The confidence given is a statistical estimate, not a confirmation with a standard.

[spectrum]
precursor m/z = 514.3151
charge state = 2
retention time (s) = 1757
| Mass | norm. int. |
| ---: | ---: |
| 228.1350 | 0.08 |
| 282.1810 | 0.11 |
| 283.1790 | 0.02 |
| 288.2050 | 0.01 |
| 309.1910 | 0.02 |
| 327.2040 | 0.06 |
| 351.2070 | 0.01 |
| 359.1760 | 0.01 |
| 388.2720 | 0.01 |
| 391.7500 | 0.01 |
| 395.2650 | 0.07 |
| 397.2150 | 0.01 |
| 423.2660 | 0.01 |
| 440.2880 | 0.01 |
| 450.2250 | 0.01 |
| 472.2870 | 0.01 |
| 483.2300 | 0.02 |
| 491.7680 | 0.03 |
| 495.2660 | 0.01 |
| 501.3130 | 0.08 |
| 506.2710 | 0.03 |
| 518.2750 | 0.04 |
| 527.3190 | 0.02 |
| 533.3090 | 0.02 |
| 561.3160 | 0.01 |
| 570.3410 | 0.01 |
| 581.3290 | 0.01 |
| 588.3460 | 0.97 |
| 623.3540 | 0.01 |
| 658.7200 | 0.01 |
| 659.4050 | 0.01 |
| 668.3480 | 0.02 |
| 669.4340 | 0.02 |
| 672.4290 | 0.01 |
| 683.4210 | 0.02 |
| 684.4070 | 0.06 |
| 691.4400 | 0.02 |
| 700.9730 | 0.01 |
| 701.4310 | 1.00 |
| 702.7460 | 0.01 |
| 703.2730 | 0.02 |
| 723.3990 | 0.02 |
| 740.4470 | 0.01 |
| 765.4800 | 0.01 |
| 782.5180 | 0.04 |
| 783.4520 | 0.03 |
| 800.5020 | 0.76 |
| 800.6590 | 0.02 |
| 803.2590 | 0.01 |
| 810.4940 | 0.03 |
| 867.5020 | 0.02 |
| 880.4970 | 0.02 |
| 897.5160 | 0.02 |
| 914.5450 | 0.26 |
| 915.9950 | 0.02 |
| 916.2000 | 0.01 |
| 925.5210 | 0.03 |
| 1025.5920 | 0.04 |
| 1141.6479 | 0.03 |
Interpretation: LNVLSNVIR (confidence 0.99)
PTMs: none
Calculated monoisotopic mass: 1026.6186 Da
Matched intensity: 79%
Cleavages seen: 6 of 8
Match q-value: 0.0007
Fragment annotation: b2 = 228.1350, y2 = 288.2050, b3-H2O = 309.1910, b3 = 327.2040, y7-H2O++ = 391.7500, b4-NH3 = 423.2660, b4 = 440.2880, y4 = 501.3130, b5 = 527.3190, y5-H2O = 570.3410, y5 = 588.3460, b6-H2O = 623.3540, y6-H2O = 683.4210, y6-NH3 = 684.4070, y6 = 701.4310, b7-NH3 = 723.3990, y7 = 800.5020, y8-NH3 = 897.5160, y8 = 914.5450

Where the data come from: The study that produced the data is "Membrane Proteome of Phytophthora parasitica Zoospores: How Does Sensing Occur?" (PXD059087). organism=Phytophthora nicotianae. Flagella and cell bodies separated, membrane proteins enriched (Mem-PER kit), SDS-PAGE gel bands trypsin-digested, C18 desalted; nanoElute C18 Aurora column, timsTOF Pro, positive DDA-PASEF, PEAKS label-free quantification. Experimental condition: material: zoospore cell body membrane fraction; time: zoospore stage; medium: V8 liquid medium, then 2% water agar for 7 days, zoospores released in water; extract: membrane-enriched (Mem-PER), SDS-PAGE gel band in-gel tryptic digest. Proteolysis: trypsin. The mass spectrometer was timsTOF Pro.